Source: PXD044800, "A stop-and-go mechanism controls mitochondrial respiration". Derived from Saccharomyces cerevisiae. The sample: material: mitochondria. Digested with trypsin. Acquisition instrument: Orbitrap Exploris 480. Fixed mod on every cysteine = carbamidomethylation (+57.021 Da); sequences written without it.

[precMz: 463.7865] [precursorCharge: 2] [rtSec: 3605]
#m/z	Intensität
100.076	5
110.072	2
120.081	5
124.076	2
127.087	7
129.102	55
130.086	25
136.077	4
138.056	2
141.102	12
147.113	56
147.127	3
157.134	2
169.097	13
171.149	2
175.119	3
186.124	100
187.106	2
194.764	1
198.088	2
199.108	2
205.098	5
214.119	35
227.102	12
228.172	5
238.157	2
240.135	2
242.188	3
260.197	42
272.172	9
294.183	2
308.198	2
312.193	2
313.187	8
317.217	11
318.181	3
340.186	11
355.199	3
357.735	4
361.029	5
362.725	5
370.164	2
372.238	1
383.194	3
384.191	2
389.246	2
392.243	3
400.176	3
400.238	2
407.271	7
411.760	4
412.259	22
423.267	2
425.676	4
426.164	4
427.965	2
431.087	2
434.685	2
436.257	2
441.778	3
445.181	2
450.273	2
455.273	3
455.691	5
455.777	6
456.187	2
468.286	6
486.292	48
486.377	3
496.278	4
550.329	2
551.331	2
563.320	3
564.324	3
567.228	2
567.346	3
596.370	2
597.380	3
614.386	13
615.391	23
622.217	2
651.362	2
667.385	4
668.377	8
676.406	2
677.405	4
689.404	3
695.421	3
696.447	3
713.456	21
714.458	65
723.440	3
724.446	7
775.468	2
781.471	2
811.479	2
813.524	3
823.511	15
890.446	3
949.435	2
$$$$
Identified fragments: {"186.12": "a2", "147.11": "y1", "129.10": "y1-H2O", "486.29": "y4", "260.20": "y2", "214.12": "b2", "130.09": "y1-NH3", "713.46": "y6", "614.39": "y5", "227.10": "PE internal", "340.19": "PEI internal", "313.19": "b3", "468.29": "y4-H2O", "228.17": "VK internal", "355.20": "KPE internal", "455.27": "precursor-NH3 2+", "242.19": "y2-H2O", "199.11": "PE-CO internal", "423.27": "b4-H2O"}
Top hit: NVVKPEIK
Reliability: very strong, 99%
Calculated mass: 925.5597 Da
Precursor mass error: -1.3 ppm
Matched intensity: 53%
Bond coverage: 5 of 7
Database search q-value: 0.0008
Source protein: ATP synthase subunit 5, mitochondrial (ATP5, P09457)
Specificity: one end was not made by the enzyme
Residues the ladder does not order: N1-V2, P5-E6